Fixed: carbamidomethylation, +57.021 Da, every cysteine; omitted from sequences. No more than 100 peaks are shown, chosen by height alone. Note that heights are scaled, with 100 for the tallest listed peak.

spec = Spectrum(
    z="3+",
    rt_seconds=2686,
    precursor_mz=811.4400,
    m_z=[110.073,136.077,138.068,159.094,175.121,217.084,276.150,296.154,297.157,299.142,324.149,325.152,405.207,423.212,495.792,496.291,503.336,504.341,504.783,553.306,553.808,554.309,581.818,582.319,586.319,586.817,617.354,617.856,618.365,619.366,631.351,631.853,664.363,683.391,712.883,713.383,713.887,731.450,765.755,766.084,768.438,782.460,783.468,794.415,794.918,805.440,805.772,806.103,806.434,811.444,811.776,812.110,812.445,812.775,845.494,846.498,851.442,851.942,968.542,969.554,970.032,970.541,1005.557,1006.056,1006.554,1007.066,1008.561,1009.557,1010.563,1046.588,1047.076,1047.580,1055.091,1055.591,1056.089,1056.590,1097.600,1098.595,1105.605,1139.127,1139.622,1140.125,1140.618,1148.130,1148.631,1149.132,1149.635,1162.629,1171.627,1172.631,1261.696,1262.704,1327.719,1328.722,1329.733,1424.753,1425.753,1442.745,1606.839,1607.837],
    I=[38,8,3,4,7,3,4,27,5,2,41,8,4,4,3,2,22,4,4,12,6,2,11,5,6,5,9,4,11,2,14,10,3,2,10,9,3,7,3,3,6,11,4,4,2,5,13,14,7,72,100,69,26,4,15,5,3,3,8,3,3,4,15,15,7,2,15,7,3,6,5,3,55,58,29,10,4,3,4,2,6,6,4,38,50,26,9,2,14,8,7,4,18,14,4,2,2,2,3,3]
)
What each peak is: 110.073 = immonium H | 136.077 = immonium Y | 159.094 = immonium W | 175.121 = y1 | 296.154 = a2 | 297.157 = a2+i | 324.149 = b2 | 325.152 = b2+i | 405.207 = b3-H2O | 495.792 = b8(2+) | 496.291 = b8(2+)+i | 503.336 = y4 | 504.341 = y4+i | 504.783 = y8(2+) | 553.306 = b9(2+) | 553.808 = b9(2+)+i | 554.309 = b9(2+)+2i | 581.818 = b10(2+) | 582.319 = b10(2+)+i | 586.319 = y9(2+) | 586.817 = y9(2+)+i | 618.365 = y5 | 619.366 = y5+i | 631.351 = b11(2+) | 631.853 = b11(2+)+i | 664.363 = y11(2+) | 712.883 = b12(2+) | 713.383 = b12(2+)+i | 713.887 = b12(2+)+2i | 731.450 = y6 | 765.755 = y19(3+) | 766.084 = y19(3+)+i | 794.415 = b13(2+) | 794.918 = b13(2+)+i | 805.440 = prec-H2O(3+) | 805.772 = prec-NH3(3+) | 806.103 = prec-NH3(3+)+i | 806.434 = prec-NH3(3+)+2i | 811.444 = prec(3+) | 811.776 = prec(3+)+i | 812.110 = prec(3+)+2i | 812.445 = prec(3+)+3i | 845.494 = y7 | 846.498 = y7+i | 851.442 = b14(2+) | 851.942 = b14(2+)+i | 970.032 = y16(2+) | 970.541 = y16(2+)+i | 1005.557 = y17(2+) | 1006.056 = y17(2+)+i | 1006.554 = y17(2+)+2i | 1008.561 = y8 | 1009.557 = y8+i | 1010.563 = y8+2i | 1055.091 = y18(2+) | 1055.591 = y18(2+)+i | 1056.089 = y18(2+)+2i | 1056.590 = y18(2+)+3i | 1105.605 = b9 | 1139.127 = y19-H2O(2+) | 1139.622 = y19-NH3(2+) | 1140.125 = y19-NH3(2+)+i | 1140.618 = y19-NH3(2+)+2i | 1148.130 = y19(2+) | 1148.631 = y19(2+)+i | 1149.132 = y19(2+)+2i | 1149.635 = y19(2+)+3i | 1162.629 = b10 | 1171.627 = y9 | 1172.631 = y9+i | 1261.696 = b11 | 1262.704 = b11+i | 1327.719 = y11 | 1328.722 = y11+i | 1329.733 = y11+2i | 1424.753 = b12 | 1425.753 = b12+i | 1442.745 = y12
Peptide: HWVALRQVDGVYYNLDSKLR [99%]
Modifications: none | Formula: C111H170N32O30 | Calculated mass: 2431.2761 Da | Matched intensity: 92% | Cleavages seen: 14 of 19 | Organism: Homo sapiens | Order taken from the database: L5-V8, S17-L19

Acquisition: Organism of origin: Homo sapiens. The protease used was trypsin. Spectra were acquired by HCD fragmentation.